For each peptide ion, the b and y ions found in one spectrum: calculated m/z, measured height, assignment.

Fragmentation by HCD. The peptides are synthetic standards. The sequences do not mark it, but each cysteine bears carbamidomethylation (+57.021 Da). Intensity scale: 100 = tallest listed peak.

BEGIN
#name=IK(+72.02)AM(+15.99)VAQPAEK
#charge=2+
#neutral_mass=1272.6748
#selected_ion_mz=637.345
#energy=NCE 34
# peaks
147.11 [15] (y1)
276.16 [7] (y2)
314.21 [43] (b2)
347.19 [3] (y3)
351.70 [3] (b6^2+)
385.24 [17] (b3)
444.25 [100] (y4)
532.28 [5] (b4)
572.30 [7] (y5)
580.80 [7] (y10^2+)
631.35 [3] (b5)
643.34 [26] (y6)
702.39 [3] (b6)
742.41 [18] (y7)
830.44 [2] (b7)
889.44 [17] (y8)
960.48 [57] (y9)
1160.60 [6] (y10)
END

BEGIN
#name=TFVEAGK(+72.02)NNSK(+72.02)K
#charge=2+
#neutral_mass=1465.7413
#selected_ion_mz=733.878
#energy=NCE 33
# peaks
147.11 [15] (y1)
249.12 [100] (b2)
347.23 [12] (y2)
348.19 [19] (b3)
434.26 [13] (y3)
477.23 [9] (b4)
548.30 [13] (y4)
662.35 [22] (y5)
862.46 [10] (y6)
919.48 [60] (y7)
990.52 [67] (y8)
1119.56 [56] (y9)
1218.63 [46] (y10)
END

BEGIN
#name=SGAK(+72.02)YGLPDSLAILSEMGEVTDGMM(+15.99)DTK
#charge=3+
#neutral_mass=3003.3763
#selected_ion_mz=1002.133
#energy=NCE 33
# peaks
147.11 [57] (y1)
248.16 [18] (y2)
363.19 [16] (y3)
416.21 [55] (b4)
510.22 [36] (y4)
581.29 [24] (b11^2+)
616.81 [34] (b12^2+)
636.30 [27] (b6)
698.28 [57] (y6)
749.38 [71] (b7)
813.31 [53] (y7)
914.36 [72] (y8)
1013.43 [42] (y9)
1048.49 [27] (b10)
1142.47 [24] (y10)
1199.49 [66] (y11)
1232.62 [100] (b12)
1330.53 [25] (y12)
1345.70 [35] (b13)
1546.61 [27] (y14)
END

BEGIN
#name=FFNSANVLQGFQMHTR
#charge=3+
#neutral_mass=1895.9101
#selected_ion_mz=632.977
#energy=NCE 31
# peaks
175.12 [66] (y1)
207.12 [9] (y3^2+)
276.17 [22] (y2)
295.14 [33] (b2)
409.19 [28] (b3)
410.20 [9] (y6^2+)
438.71 [7] (y7^2+)
502.74 [5] (y8^2+)
559.28 [27] (y9^2+)
567.26 [4] (b5)
672.32 [33] (y5)
681.30 [3] (b6)
701.36 [2] (y12^2+)
744.87 [11] (y13^2+)
780.37 [26] (b7)
801.89 [15] (y14^2+)
819.39 [16] (y6)
875.43 [6] (y15^2+)
876.41 [100] (y7)
893.45 [4] (b8)
1004.47 [49] (y8)
1078.53 [6] (b10)
1117.56 [67] (y9)
1216.63 [1] (y10)
1330.67 [7] (y11)
1401.71 [3] (y12)
END